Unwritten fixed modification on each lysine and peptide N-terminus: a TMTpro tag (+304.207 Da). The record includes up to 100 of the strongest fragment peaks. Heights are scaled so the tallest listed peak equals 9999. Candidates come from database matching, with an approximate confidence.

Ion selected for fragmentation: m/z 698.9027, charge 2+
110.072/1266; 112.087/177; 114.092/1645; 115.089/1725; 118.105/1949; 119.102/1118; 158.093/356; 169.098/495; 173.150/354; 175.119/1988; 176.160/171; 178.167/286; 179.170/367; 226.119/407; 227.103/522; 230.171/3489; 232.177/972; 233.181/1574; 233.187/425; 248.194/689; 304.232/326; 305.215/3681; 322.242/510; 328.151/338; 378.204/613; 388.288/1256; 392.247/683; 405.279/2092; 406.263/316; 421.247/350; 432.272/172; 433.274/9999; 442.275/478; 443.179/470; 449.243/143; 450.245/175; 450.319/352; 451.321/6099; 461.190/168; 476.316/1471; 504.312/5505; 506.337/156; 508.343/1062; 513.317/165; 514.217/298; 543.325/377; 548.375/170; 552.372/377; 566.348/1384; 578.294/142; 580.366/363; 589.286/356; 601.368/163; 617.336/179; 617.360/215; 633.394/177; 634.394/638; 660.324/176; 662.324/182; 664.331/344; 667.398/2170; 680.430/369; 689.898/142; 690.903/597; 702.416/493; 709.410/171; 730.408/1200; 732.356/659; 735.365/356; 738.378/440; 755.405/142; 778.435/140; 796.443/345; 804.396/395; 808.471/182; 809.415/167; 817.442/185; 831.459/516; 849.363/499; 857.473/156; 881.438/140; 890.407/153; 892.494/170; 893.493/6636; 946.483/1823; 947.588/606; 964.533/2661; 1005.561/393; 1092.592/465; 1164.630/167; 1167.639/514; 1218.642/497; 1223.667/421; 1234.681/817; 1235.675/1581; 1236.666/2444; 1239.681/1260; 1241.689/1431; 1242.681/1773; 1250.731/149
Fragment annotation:
- int(AP), 169.10
- int(PE), 227.10
- cleaved tag, 305.22
- int(PET), 328.15
- a1, 405.28
- b1, 433.27
- int(PETD), 443.18
- y1, 451.32
- a2, 476.32
- b2, 504.31
- y2, 566.35
- b3, 601.37
- y3, 667.40
- parent-H2O^2+, 689.90
- a4, 702.42
- b4, 730.41
- y4-H2O, 778.44
- y4, 796.44
- b5, 831.46
- y5, 893.49
- b6, 946.48
- y6, 964.53
Best match: QAPETDK
Estimated confidence: almost certain
Monoisotopic mass: 1395.7855 Da
Matched intensity: 51%
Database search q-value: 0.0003
Protein: Protein LYRIC (Mtdh, Q80WJ7)
Taxon: Mus musculus
Measured neutral mass: 1395.791 Da

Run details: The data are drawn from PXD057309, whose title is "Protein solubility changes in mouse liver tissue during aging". The sample under study is from Mus musculus. Sample conditions: run type: fraction series; material: liver; fraction: 22. Protease for the digest: trypsin. Tandem mass spectra were obtained on Orbitrap Exploris 480 by means of HCD fragmentation.